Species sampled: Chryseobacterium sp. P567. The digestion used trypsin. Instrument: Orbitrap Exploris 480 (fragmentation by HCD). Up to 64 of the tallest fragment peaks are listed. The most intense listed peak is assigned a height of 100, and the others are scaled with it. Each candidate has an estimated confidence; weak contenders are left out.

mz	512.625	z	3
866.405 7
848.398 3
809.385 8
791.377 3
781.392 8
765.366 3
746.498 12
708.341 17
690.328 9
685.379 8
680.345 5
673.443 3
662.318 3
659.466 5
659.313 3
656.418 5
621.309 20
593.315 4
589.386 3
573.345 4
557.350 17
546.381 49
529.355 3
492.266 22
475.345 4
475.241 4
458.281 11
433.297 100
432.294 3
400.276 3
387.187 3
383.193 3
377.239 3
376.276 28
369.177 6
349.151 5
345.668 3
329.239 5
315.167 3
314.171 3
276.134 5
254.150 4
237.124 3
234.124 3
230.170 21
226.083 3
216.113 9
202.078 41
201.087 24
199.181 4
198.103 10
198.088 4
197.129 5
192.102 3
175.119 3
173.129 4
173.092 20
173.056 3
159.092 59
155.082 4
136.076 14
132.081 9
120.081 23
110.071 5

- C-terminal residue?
  That is lysine (K).

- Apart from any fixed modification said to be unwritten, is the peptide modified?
  Yes. Modification entry: a TMT 6/10/11-plex tag on K12.

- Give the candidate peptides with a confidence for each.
  AELSNFQSLIGK(tmt)
Match probability: 0.99

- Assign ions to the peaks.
  - 120.08: immonium F
- 173.09: a2
- 201.09: b2
- 230.17: whole tag
- 314.17: b3
- 315.17: int. LSN
- 349.15: int. SNF
- 376.28: y1
- 383.19: b4-H2O
- 433.30: y2
- 529.36: y3-NH3
- 546.38: y3
- 659.47: y4
- 662.32: b6
- 746.50: y5

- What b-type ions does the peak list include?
  b2, b3 and b6.

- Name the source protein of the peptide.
  Transcriptional regulator (EU348_20430, A0A411DSQ4, Chryseobacterium indologenes), residues 172 to 183.

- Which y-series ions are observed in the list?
  y1, y2, y3, y4 and y5.

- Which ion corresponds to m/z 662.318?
  m/z 662.318 is labelled b6, which refers to the first 6 residues (AELSNF), charge 1+.